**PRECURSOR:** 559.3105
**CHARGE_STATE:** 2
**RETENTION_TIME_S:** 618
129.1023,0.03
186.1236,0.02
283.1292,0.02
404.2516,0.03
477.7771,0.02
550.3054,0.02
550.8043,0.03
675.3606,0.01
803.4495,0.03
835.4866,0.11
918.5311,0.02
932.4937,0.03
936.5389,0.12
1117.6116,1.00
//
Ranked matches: {"GKEKRHVTY": "firm"}
Modifications: none
Molecular formula: C49H80N16O14
Calculated mass: 1116.6040 Da
Error: +2.2 ppm
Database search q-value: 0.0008
Measured neutral mass: 1116.606 Da
Explained peaks:
283.1292	y2
675.3606	y5
803.4495	y6
932.4937	y7
186.1236	b2
835.4866	b7
936.5389	b8
918.5311	b8-H2O
550.3054	precursor-H2O++
550.8043	precursor-NH3++
1117.6116	precursor

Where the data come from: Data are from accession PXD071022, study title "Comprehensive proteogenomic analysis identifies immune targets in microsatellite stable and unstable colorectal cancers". The sample analysed here came from Homo sapiens. Which protease was used? None; the peptides were measured undigested. The instrument was Orbitrap Ascend.